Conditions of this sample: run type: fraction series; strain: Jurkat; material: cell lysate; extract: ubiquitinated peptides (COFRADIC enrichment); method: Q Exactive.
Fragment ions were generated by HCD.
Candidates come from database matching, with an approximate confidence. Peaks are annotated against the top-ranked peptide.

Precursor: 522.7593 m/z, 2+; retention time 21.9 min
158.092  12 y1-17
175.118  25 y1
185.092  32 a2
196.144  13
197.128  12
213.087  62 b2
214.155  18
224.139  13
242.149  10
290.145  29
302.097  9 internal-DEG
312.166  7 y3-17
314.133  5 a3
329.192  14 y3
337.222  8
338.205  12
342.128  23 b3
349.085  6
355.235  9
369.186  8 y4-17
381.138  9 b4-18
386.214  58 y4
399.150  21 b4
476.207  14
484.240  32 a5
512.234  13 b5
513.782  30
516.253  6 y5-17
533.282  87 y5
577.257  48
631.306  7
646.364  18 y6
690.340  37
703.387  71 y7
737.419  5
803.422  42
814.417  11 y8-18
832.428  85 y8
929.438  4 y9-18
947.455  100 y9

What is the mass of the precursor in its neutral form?
1043.504 Da [(m/z − 1.00728) × 2].

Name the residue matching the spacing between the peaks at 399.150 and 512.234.
The distance between the peaks is 113.084, which fits the residue mass of leucine or isoleucine (L/I), 113.084.

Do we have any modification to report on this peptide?
None.

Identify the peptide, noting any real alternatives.
PDEGLFGPGR [0.99]